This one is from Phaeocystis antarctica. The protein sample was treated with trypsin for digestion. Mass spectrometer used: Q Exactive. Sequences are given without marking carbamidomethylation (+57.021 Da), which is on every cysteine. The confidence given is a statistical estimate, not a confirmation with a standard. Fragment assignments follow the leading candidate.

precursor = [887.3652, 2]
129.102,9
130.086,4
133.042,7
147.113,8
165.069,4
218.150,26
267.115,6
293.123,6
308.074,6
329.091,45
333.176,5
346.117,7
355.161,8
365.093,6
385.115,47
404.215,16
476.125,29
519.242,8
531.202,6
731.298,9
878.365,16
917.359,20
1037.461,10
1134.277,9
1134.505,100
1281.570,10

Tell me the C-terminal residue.
Lysine [K].

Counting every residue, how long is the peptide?
Residue count: 16.

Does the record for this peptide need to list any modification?
Yes: oxidation on M4.

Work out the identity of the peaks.
y1+ +K	147.11
y2+ +A	218.15
y3+ +D	333.18
y4+ +A	404.22
y5+ +D	519.24
y10+	1037.46
y11+ +P	1134.51
y12+ +F	1281.57
b3+ +QGC	346.12
y1-H2O+	129.10
y1-NH3+	130.09
b3-NH3+	329.09
b4-NH3+	476.13
precursor-H2O++	878.37
internal CM(+15.99)	308.07
internal PGAE	355.16
internal GCM(+15.99)	365.09
C(cam) immonium	133.04

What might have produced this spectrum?
QGCM(+15.99)FPGAENFDADAK
Confidence: confident

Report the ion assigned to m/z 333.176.
The annotation at m/z 333.176 is y3+, which stands for the last 3 residues (DAK), charge 1+.